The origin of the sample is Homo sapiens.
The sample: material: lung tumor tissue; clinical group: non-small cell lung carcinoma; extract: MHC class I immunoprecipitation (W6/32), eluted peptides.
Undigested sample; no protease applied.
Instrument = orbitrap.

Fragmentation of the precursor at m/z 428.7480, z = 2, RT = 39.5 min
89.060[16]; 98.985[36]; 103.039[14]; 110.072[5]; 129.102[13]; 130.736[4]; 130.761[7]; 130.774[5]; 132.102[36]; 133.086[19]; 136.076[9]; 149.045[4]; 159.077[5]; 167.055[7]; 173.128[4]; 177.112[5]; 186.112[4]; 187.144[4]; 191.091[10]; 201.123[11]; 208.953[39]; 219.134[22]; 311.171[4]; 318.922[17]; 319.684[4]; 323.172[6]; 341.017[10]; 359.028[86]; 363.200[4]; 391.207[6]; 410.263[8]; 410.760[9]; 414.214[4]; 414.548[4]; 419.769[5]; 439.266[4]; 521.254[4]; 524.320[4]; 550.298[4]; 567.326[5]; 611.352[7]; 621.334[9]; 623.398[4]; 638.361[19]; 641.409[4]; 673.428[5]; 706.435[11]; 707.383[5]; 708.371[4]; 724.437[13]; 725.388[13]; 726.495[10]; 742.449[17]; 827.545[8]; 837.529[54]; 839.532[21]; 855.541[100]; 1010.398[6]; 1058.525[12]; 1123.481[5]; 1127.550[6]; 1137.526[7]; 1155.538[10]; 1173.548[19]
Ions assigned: {"132.102": "y1", "219.134": "y2", "742.449": "y7", "439.266": "b4", "567.326": "b5", "638.361": "b6", "319.684": "b6(2+)", "725.388": "b7", "363.200": "b7(2+)", "201.123": "y2-18", "724.437": "y7-18", "323.172": "b3-17", "550.298": "b5-17", "621.334": "b6-17", "311.171": "b6-17(2+)", "707.383": "b7-18", "708.371": "b7-17", "524.320": "int. PKVQA", "611.352": "int. PKVQAS"}
Best hit: NPKVQASL (very strong, 99%)
Modifications: none; Calculated mass: 855.4814 Da; Share of listed intensity explained: 23%; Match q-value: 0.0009; Neutral mass: 855.481 Da